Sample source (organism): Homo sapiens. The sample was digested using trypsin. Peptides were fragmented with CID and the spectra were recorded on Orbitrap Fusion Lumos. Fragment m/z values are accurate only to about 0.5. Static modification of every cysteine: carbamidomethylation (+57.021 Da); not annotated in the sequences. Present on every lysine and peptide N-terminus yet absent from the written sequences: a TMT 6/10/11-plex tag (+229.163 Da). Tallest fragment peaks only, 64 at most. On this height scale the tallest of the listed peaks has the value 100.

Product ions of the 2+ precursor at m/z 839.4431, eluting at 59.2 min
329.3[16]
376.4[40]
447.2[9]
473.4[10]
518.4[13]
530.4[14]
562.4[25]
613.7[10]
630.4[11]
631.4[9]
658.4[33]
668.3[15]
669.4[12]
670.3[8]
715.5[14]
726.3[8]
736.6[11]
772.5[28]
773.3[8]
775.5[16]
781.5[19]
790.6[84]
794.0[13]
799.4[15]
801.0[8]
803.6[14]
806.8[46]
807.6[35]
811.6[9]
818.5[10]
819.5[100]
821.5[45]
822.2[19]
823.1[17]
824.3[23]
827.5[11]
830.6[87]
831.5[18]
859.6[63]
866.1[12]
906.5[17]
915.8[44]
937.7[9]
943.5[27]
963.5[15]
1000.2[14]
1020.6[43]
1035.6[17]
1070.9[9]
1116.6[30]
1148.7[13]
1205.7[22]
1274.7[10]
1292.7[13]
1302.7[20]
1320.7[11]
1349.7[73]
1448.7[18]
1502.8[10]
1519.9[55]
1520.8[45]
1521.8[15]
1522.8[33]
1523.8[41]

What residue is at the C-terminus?
K = lysine.

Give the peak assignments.
376.4 -> y1, 562.4 -> y2, 819.5 -> y4, 906.5 -> y5, 963.5 -> y6, 1020.6 -> y7, 1148.7 -> y8, 1205.7 -> y9, 1292.7 -> y10, 1349.7 -> y11, 329.3 -> b1, 473.4 -> b3, 530.4 -> b4, 658.4 -> b5, 715.5 -> b6, 772.5 -> b7, 859.6 -> b8, 1116.6 -> b10, 1302.7 -> b11, 630.4 -> a5, 830.6 -> precursor-H2O++

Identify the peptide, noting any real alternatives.
VGSGQGGSPCWK (firm, 99%)

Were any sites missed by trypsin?
There are none.

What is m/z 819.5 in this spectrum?
That's y4 at m/z 819.5, in other words the last 4 residues (PCWK), charge 1+.

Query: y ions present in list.
y1, y2, y4, y5, y6, y7, y8, y9, y10 and y11.

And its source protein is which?
Histone-lysine N-methyltransferase 2B (KMT2B, Q9UMN6), residues 344 to 355.